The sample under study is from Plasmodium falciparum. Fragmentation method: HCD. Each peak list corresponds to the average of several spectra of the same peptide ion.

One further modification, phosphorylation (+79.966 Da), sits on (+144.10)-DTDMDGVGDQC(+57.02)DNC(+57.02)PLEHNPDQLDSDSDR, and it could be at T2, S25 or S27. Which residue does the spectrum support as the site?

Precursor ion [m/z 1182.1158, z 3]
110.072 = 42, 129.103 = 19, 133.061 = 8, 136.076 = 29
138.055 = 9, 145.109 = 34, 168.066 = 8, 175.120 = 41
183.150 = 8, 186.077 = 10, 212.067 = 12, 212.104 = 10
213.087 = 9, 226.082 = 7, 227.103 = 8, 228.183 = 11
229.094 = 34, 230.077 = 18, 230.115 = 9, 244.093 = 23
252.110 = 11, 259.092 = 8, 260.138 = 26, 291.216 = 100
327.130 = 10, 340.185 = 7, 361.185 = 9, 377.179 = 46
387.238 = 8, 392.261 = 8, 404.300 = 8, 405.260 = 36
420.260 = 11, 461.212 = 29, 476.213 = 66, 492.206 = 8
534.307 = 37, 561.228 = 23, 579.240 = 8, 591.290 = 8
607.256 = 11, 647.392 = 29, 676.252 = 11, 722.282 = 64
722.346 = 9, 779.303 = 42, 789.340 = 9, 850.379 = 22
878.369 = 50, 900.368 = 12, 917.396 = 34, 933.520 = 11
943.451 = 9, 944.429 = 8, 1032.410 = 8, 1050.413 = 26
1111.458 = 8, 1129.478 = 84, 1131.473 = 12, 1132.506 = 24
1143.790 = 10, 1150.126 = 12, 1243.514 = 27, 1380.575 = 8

Checked against y3+ at 377.179 and y4+ at 492.206: S25 fits, no fit for S27. The assignment to S25 agrees with b3+ at 476.213, b5+ at 722.282 and b7+ at 878.369, while the assignment to T2 does not. The site turns out to be S25: (+144.10)-DTDMDGVGDQC(+57.02)DNC(+57.02)PLEHNPDQLDS(+79.97)DSDR.

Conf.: confident, 99%
Labelled peaks:
y1+	175.120
y3+	377.179
y4+	492.206
b1+	260.138
b2+	361.185
b3+	476.213
b4+	607.256
b5+	722.282
b6+	779.303
b7+	878.369
b9+	1050.413
y5-H3PO4+	561.228
y6-H3PO4+	676.252
y7-H3PO4+	789.340
y10-H3PO4+	1129.478
y11-H3PO4+	1243.514
y12-H3PO4+	1380.575
y15-H2O++	900.368
b9-H2O+	1032.410
a7+	850.379
int(NP)	212.104
int(PD)	213.087
int(DN)	230.077
int(DQ)	244.093
int(HN)	252.110
int(NPD)	327.130
int(PLE)	340.185
int(PLEHN)	591.290
immonium H	110.072
whole tag	145.109